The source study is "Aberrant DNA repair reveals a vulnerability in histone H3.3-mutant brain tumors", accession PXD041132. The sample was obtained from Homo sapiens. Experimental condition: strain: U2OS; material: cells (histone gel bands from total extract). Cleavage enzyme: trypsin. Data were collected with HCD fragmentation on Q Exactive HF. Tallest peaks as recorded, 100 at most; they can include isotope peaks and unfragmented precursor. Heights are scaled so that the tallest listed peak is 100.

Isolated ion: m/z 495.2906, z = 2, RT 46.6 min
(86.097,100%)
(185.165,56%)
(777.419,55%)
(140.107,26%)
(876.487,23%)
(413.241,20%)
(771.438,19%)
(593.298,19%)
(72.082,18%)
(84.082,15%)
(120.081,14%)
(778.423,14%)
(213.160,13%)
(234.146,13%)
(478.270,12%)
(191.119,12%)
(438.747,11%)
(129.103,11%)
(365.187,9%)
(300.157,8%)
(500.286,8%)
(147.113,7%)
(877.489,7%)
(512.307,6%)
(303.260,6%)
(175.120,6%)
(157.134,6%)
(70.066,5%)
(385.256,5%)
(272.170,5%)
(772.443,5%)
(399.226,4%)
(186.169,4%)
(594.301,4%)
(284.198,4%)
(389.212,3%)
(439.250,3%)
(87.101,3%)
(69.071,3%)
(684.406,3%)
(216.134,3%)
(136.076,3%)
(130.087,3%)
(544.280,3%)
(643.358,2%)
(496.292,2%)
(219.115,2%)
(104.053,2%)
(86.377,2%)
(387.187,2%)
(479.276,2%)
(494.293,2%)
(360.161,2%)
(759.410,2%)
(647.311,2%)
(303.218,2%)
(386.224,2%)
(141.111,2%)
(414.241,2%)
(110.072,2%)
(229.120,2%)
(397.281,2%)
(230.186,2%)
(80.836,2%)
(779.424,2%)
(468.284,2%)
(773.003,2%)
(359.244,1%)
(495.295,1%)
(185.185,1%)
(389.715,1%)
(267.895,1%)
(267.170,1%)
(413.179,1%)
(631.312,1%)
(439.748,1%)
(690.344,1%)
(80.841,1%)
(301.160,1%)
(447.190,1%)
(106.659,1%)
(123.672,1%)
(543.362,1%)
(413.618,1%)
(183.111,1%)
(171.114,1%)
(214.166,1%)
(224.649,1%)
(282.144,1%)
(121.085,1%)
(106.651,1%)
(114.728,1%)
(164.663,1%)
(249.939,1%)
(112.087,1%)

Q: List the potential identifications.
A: IVK(+56.03)DLMSK, highly likely

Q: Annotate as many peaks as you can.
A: 86.097 is imm L/I | 185.165 is a2 | 777.419 is y6 | 876.487 is y7 | 413.241 is int. K(+56.03)DL | 593.298 is y5 | 72.082 is imm V | 84.082 is imm K-NH3 | 778.423 is y6+i | 213.160 is b2 | 234.146 is y2 | 478.270 is y4 | 438.747 is y7²⁺ | 129.103 is y1-H2O | 365.187 is y3 | 300.157 is int. K(+56.03)D | 147.113 is y1 | 877.489 is y7+i | 512.307 is b4 | 399.226 is int. VK(+56.03)D | 186.169 is a2+i | 594.301 is y5+i | 284.198 is int. VK(+56.03) | 389.212 is y6²⁺ | 439.250 is y7²⁺+i | 87.101 is imm L/I+i | 216.134 is y2-H2O | 130.087 is y1-NH3 | 544.280 is int. K(+56.03)DLM | 104.053 is imm M | 479.276 is y4+i | 360.161 is int. DLM | 759.410 is y6-H2O | 414.241 is int. K(+56.03)DL+i | 229.120 is int. DL | 397.281 is b3 | 779.424 is y6+2i | 389.715 is y6²⁺+i | 439.748 is y7²⁺+2i | 301.160 is int. K(+56.03)D+i | 447.190 is int. DLMS | 214.166 is b2+i

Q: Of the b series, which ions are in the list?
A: b2, b3 and b4.

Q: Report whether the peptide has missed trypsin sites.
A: None present.

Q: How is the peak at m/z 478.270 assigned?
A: Peak at m/z 478.270, assigned y4: the last 4 residues (LMSK), charge 1+.